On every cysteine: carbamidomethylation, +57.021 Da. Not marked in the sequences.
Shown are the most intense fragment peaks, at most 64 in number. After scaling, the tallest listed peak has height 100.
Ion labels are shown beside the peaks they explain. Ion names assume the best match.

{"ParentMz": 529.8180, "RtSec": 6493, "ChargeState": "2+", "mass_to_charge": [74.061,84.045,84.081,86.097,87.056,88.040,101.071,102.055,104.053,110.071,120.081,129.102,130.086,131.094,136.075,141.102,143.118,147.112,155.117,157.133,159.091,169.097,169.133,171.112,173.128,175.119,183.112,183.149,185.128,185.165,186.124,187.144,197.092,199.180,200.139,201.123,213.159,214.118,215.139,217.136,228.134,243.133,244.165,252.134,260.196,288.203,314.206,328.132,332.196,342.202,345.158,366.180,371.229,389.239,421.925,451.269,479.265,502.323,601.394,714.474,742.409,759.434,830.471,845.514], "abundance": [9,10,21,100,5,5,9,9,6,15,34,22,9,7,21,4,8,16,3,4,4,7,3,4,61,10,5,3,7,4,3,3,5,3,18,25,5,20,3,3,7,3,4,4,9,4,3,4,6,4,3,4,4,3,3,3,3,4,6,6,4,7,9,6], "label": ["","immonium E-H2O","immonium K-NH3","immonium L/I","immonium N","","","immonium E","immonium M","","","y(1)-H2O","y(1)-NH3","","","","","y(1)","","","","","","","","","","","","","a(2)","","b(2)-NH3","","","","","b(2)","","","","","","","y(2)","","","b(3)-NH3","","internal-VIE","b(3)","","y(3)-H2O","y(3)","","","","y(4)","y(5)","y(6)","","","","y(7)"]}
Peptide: VNMLVIELK (prob. 99%)
Modified residues: none
Molecular formula: C48H87N11O13S
Theoretical neutral mass: 1057.6206 Da
Precursor mass error: +0.8 ppm
Matched intensity: 44%
Bond coverage: 7 of 8
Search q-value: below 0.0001
Protein: Cytoplasmic dynein 1 heavy chain 1 (DYNC1H1, A0A671V6I0)
Residues: 1394-1402
Measured neutral mass: 1057.621 Da

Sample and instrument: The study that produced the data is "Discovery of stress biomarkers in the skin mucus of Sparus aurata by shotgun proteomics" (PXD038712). The sample was sourced from Sparus aurata. Recorded for this sample: material: skin mucus; treatment: hypoxia. Proteolysis: trypsin. Mass spectrometer used: Q Exactive.